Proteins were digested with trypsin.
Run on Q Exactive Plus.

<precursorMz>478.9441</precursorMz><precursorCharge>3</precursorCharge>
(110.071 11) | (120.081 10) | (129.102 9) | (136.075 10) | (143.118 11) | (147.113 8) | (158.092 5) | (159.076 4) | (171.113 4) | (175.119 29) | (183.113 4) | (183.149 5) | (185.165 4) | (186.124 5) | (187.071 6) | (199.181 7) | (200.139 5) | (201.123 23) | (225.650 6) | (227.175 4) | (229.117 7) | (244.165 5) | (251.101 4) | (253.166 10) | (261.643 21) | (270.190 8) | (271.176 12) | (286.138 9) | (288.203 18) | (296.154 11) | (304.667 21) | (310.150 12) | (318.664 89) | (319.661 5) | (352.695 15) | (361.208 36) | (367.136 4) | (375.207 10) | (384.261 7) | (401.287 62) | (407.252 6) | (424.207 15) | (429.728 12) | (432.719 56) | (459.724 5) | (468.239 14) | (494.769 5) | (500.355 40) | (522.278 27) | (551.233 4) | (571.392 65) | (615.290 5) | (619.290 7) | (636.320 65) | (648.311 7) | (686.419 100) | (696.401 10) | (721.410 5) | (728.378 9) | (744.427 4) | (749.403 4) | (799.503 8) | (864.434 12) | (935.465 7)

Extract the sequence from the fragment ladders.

The neutral mass of the precursor (m/z 478.9441, 3+) is 1433.810 Da.

y series, read from the C-terminus, starting from water plus a proton (19.018):
y1 175.119: +156.101 = R
y2 288.203: +113.084 = L/I
y3 401.287: +113.084 = L/I
y4 500.355: +99.068 = V
y5 571.392: +71.037 = A
y6 686.419: +115.027 = D
y7 799.503: +113.084 = L/I
From the last y ion to the whole peptide (MH+): 635.31 = a gap, not read here

The b ions, taken from the N-terminus, build up from a proton (1.007):
b2 270.190: +269.183 = tentatively L/I + R, order unknown
b3 407.252: +137.062 = H
b4 522.278: +115.026 = D
b5 636.320: +114.042 = N
b6 749.403: +113.083 = L/I
b7 864.434: +115.031 = D
b8 935.465: +71.031 = A

From these steps alone: [269.183 Da]HDNLDAVLLR. L is written for L/I.

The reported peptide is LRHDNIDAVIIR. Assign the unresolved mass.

269.183 Da is LR, whose residues add up to 269.185.
Total: 1433.810 Da calculated, 1433.810 Da from the precursor.

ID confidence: 0.99
Peak labels: 110.071 [imm(H)] | 143.118 [internal AV-CO] | 158.092 [y1-NH3+] | 159.076 [internal DA-CO] | 171.113 [internal AV] | 175.119 [y1+] | 187.071 [internal DA] | 199.181 [internal II-CO] | 201.123 [internal ID-CO] | 227.175 [internal II] | 229.117 [internal ID] | 253.166 [b2-NH3+] | 261.643 [b4++] | 270.190 [b2+] | 271.176 [y2-NH3+] | 286.138 [internal DAV] | 288.203 [y2+] | 310.150 [b5-NH3++] | 318.664 [b5++] | 367.136 [internal HDN] | 375.207 [b6++] | 384.261 [y3-NH3+] | 401.287 [y3+] | 407.252 [b3+] | 424.207 [b7-NH3++] | 432.719 [b7++] | 459.724 [b8-NH3++] | 468.239 [b8++] | 500.355 [y4+] | 522.278 [b4+] | 571.392 [y5+] | 619.290 [b5-NH3+] | 636.320 [b5+] | 686.419 [y6+] | 721.410 [a6+] | 749.403 [b6+] | 799.503 [y7+] | 864.434 [b7+] | 935.465 [b8+]